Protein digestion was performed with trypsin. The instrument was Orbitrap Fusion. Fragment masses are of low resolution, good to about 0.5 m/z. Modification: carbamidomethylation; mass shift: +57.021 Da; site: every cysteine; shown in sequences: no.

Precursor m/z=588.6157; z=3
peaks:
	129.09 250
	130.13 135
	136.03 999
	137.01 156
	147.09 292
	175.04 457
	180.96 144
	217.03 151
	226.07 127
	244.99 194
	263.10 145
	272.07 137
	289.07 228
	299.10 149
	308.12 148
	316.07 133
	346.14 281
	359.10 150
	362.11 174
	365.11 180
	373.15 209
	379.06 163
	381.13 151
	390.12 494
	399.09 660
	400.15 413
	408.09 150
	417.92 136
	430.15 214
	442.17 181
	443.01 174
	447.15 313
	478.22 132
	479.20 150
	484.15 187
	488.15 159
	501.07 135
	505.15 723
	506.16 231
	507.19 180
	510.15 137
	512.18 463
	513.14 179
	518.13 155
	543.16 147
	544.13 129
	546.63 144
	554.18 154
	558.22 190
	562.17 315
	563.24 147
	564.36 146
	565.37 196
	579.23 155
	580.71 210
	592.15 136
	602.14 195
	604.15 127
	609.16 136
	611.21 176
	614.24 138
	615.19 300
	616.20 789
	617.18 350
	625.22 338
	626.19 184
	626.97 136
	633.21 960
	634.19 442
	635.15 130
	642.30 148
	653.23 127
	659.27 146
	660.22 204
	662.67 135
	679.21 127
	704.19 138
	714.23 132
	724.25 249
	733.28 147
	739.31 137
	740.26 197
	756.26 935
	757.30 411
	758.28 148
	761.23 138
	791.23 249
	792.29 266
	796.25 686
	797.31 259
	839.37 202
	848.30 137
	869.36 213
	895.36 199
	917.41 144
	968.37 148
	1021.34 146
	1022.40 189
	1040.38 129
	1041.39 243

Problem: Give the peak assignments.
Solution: {"136.03": "immonium Y", "175.04": "y1", "244.99": "b2-NH3", "272.07": "y2-NH3", "289.07": "y2", "373.15": "y3-NH3", "381.13": "b3-H2O", "390.12": "y3", "399.09": "b3", "488.15": "y4-NH3", "505.15": "y4", "506.16": "y4 iso1", "512.18": "b4", "513.14": "b4 iso1", "616.20": "y5-NH3", "617.18": "y5-NH3 iso1", "625.22": "b5", "626.19": "b5 iso1", "633.21": "y5", "634.19": "y5 iso1", "724.25": "b6", "796.25": "y6", "797.31": "y6 iso1", "839.37": "b7", "968.37": "b8", "1040.38": "y8"}

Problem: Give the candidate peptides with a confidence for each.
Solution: FNHILVDEYQDTNR (confidence 99%)